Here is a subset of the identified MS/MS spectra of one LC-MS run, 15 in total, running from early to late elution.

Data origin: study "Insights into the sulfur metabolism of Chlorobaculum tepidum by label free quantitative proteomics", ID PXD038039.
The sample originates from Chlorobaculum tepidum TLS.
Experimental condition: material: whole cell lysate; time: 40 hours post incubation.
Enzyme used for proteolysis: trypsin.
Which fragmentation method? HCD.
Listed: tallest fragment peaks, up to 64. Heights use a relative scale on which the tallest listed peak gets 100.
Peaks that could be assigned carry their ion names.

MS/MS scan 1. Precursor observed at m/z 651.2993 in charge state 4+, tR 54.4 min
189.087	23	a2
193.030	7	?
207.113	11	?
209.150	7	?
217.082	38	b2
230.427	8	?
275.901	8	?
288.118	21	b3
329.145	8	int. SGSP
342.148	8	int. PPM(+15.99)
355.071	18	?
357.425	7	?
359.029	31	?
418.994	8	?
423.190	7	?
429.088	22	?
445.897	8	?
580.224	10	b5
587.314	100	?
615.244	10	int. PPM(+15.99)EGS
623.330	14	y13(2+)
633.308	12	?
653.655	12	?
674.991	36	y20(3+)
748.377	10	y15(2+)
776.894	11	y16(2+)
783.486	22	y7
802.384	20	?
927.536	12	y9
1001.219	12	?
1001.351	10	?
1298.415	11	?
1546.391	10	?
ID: SEAYEPPM(+15.99)EGSYSSGSGSPARPSKK (confidence 90%)

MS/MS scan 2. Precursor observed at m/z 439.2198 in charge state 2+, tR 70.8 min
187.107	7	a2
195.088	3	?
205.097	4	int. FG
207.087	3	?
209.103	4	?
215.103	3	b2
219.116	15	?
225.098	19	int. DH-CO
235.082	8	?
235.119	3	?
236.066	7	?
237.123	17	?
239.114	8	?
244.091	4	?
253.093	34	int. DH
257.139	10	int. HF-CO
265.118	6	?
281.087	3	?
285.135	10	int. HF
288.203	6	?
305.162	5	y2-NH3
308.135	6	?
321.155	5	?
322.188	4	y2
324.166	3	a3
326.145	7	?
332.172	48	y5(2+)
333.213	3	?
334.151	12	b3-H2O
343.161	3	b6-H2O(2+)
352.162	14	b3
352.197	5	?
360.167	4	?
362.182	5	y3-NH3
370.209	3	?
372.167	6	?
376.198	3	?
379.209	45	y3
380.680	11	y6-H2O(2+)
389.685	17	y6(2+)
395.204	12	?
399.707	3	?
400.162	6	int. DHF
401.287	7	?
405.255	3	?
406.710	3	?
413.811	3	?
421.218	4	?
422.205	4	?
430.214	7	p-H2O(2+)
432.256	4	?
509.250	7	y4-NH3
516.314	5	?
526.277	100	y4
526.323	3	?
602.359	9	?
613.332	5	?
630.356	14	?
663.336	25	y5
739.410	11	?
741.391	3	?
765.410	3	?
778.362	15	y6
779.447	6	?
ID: VDHFGFR (confidence 99%)

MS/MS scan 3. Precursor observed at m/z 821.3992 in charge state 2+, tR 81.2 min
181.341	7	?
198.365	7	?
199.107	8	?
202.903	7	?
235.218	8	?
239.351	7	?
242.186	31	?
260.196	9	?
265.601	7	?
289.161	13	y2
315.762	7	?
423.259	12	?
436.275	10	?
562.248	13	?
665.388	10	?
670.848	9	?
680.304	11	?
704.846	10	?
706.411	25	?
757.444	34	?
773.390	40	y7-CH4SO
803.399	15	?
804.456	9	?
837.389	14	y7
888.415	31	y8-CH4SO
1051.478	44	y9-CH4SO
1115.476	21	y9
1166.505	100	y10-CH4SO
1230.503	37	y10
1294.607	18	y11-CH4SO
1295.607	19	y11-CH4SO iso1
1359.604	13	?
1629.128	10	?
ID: GILKDYDSSVQM(+15.99)NR (confidence 90%)

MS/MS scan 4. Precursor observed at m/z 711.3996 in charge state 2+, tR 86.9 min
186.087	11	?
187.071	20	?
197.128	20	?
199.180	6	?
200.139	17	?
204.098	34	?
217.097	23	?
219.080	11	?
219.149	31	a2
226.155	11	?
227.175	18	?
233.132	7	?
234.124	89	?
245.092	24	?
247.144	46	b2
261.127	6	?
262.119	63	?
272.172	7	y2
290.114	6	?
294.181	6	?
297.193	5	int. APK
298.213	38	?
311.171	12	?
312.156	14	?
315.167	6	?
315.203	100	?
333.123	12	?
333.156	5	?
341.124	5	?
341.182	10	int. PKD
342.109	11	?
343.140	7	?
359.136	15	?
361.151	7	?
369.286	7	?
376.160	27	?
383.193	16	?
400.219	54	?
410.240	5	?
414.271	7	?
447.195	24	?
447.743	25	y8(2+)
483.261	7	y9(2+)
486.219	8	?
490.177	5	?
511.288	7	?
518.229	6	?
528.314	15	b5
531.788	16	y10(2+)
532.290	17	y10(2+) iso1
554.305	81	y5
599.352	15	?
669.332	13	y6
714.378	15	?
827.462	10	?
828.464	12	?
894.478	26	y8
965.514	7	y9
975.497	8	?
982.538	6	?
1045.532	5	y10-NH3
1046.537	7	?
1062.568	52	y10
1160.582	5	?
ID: VFIPAPKDPANPR (confidence 99%)
Further peaks fit a co-eluting peptide: NFNAM(+15.99)LDAKPVNA [z=2] - y2 = 204.10; b2 = 262.12; b3 = 376.16; y4 = 400.22; b4 = 447.20; y6 = 599.35; y7 = 714.38; y8 = 827.46

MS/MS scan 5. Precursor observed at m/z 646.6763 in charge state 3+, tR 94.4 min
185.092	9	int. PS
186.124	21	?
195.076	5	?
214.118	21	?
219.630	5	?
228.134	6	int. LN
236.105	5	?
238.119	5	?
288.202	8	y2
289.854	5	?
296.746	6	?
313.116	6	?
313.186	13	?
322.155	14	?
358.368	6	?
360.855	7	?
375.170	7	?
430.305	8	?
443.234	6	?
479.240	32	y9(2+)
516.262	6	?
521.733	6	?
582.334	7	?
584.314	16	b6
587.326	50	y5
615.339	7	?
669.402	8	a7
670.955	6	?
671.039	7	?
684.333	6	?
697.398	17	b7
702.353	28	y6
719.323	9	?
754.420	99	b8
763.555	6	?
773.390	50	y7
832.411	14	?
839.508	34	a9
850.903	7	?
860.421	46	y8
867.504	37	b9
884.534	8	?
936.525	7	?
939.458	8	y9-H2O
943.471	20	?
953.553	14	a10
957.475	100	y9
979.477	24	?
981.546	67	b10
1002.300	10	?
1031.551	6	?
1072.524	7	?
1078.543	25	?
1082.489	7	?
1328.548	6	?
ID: AIRDAGLGLNPSADGQNIR (confidence 99%)

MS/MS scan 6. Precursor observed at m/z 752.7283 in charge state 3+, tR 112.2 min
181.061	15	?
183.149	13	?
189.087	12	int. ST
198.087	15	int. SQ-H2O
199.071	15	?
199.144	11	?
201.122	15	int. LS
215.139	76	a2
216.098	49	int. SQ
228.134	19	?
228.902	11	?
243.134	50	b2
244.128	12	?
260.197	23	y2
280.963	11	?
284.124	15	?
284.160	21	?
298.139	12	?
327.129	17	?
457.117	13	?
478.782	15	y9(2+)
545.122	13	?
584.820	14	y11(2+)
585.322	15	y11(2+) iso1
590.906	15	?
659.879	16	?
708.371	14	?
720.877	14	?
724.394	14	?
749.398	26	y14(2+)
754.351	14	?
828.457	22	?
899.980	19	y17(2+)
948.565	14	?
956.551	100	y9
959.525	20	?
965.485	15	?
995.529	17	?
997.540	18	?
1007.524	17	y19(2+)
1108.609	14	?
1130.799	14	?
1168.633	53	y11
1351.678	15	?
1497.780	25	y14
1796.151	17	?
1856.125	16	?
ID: IESQSTLSIEPDPSRADAVLK (confidence 90%)

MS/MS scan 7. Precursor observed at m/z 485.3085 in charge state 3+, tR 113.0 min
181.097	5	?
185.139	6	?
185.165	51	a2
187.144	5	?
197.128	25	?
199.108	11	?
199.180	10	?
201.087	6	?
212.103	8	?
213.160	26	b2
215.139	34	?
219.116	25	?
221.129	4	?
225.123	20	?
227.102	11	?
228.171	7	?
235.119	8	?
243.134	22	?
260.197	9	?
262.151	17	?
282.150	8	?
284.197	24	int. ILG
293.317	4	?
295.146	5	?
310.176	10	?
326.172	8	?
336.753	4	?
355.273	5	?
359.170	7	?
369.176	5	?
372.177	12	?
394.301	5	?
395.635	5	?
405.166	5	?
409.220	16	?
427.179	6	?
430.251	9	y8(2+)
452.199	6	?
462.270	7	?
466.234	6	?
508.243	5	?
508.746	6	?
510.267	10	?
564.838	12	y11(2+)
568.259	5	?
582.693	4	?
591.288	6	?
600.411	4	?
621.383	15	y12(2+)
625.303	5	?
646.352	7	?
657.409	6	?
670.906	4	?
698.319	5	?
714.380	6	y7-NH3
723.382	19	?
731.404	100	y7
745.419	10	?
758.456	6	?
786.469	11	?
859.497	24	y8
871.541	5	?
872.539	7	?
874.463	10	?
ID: VILGLVKPTTGTVR (confidence 90%)

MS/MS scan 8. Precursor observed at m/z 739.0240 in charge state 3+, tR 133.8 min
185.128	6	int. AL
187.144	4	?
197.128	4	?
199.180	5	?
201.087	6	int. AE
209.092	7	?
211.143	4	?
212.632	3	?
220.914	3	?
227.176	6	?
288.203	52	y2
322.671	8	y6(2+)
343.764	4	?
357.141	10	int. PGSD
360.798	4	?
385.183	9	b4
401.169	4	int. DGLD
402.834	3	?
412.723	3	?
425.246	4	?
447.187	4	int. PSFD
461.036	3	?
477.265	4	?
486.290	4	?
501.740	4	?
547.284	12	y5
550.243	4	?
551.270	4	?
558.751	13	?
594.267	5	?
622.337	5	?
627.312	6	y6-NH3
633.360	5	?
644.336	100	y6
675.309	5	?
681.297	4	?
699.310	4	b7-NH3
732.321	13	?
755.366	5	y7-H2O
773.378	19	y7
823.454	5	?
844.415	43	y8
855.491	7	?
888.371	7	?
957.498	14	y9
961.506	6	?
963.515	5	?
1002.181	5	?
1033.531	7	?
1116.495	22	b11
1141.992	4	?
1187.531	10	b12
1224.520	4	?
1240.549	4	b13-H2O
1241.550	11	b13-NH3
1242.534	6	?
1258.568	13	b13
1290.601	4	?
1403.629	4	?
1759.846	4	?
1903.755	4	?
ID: VGNNPSFDGLDAALAEPGSDIR (confidence 90%)

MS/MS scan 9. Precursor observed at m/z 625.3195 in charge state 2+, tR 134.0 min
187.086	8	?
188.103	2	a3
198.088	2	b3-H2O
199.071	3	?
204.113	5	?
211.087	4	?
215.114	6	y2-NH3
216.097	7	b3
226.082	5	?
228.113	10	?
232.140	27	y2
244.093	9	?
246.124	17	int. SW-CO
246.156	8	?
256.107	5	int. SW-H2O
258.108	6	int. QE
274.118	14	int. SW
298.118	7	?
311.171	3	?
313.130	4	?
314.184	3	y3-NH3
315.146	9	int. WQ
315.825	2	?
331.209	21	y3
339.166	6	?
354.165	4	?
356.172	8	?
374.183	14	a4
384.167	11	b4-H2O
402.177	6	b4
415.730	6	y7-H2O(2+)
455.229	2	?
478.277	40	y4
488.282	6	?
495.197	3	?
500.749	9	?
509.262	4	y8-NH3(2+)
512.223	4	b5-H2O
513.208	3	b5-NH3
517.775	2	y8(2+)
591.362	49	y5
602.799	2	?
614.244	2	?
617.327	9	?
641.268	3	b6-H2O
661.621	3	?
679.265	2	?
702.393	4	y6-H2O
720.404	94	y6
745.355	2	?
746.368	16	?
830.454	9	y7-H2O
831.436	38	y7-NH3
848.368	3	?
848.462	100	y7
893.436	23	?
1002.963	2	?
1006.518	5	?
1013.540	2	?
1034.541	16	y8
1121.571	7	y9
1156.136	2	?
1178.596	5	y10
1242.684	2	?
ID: AGSWQELFVGR (confidence 99%)

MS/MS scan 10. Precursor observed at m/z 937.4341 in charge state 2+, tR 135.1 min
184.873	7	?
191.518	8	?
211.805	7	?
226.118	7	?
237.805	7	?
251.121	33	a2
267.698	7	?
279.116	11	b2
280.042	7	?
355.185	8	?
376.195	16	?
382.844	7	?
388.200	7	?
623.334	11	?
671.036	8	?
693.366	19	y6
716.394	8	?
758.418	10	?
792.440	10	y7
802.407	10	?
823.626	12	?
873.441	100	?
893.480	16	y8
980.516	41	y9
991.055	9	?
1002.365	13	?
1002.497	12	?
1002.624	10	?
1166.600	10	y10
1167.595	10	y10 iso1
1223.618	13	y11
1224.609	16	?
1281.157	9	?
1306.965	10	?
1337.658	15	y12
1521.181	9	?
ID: MFEENGWSTVAAFQTR (confidence 99%)

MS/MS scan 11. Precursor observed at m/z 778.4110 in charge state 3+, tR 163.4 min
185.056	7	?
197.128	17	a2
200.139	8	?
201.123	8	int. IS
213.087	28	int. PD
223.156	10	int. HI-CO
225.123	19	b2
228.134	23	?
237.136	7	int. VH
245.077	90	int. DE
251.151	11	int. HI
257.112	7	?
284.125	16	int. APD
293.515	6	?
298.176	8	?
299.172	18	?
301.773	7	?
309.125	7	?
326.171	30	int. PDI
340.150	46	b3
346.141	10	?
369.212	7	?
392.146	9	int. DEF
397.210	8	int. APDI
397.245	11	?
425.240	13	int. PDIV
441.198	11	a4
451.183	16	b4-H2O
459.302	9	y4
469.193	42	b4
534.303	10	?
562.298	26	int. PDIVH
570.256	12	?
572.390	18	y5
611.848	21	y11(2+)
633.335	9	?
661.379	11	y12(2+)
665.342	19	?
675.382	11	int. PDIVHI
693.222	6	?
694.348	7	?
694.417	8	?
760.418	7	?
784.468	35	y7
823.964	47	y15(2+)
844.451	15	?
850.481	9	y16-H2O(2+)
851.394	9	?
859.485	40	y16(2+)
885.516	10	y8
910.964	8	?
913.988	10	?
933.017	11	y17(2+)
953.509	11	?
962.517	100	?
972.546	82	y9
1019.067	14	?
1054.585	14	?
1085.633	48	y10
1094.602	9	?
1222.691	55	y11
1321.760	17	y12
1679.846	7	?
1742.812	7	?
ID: (-17.03)-QLDEFAPDIVHISTPDIVGRK (confidence 99%)

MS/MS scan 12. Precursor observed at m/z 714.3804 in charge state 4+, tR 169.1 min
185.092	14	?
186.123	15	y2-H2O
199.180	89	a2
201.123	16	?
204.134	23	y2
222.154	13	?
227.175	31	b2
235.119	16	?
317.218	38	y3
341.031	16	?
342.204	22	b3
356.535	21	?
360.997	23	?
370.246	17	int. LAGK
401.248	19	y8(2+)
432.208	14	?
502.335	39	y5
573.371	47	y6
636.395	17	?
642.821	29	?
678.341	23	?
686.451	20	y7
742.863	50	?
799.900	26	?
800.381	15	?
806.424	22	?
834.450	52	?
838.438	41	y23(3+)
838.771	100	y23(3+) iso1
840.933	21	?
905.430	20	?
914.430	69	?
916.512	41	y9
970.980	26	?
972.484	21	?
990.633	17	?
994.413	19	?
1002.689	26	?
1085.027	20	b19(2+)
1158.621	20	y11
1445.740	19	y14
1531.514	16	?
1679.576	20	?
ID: LLDPPLHEFLPHTDAEIDDLAGKIGK (confidence 90%)

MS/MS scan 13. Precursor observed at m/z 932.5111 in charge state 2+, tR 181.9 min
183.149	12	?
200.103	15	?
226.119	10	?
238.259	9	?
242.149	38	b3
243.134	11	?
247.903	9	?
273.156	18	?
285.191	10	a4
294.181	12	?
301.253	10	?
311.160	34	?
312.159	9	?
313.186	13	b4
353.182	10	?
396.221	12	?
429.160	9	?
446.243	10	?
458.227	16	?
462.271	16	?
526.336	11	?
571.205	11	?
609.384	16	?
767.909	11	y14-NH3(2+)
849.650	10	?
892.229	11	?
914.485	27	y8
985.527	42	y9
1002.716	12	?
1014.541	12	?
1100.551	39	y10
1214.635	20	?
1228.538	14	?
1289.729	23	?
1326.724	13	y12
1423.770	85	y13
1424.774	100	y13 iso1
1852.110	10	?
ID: VAAAQPLIDAGIGFFAFR (confidence 90%)

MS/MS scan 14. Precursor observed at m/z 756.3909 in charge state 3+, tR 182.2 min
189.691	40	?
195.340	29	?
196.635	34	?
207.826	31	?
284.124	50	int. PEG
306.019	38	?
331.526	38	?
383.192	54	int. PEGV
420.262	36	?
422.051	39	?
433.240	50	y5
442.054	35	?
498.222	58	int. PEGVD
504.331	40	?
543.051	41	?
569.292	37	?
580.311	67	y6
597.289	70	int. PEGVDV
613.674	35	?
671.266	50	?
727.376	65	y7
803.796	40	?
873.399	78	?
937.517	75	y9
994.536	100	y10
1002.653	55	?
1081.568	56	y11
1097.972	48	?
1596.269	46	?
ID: SIPEGVDVFEISGPLFFGAASK (confidence 90%)

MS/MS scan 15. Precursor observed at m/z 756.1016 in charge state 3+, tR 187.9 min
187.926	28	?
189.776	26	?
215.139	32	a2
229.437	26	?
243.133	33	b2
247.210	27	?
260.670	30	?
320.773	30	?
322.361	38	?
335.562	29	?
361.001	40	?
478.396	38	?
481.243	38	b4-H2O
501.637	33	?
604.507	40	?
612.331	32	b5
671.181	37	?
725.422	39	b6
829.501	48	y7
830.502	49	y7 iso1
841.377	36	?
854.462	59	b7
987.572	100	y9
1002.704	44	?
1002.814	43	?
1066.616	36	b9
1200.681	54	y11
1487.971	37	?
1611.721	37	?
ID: EIQQLIEIVNVSALDEVIIK (confidence 90%)